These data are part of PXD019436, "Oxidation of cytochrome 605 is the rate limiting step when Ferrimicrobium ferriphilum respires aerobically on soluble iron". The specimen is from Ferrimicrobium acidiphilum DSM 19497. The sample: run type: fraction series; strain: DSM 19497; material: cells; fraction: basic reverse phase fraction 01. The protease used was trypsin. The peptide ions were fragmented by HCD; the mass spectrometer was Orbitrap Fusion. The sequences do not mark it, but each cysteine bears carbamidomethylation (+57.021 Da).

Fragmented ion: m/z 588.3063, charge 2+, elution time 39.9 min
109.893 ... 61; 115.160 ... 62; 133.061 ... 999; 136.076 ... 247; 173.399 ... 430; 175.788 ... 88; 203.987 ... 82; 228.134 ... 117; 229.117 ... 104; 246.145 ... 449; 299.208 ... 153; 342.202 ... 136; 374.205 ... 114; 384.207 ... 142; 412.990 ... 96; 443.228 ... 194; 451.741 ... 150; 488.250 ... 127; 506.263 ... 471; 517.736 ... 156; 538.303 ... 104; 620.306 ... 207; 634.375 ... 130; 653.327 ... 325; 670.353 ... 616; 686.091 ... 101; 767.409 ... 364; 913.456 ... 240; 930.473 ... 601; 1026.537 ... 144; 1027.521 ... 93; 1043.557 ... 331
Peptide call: LGGVTQNPYLN
P(correct): 99%
Mods: none
Molecular formula: C52H82N14O17
Monoisotopic mass: 1174.5982 Da
Intensity explained: 71%
Cleavages seen: 6 of 10
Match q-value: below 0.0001
Protein: Periplasmic oligopeptide-binding protein (oppA, A0A0D8FXN5)
Residues: 606-616
Species: Ferrimicrobium acidiphilum
Precursor neutral mass: 1174.598 Da
Cleavage: one end was not made by the enzyme
Annotation: 133.061: y1, 136.076: Imm-Y, 228.134: b3, 229.117: y2-NH3, 246.145: y2, 443.228: internal-VTQN, 488.250: y4-H2O, 506.263: y4, 538.303: b6-H2O, 620.306: y5, 653.327: b7-NH3, 670.353: b7, 767.409: b8, 930.473: b9, 1026.537: b10-NH3, 1043.557: b10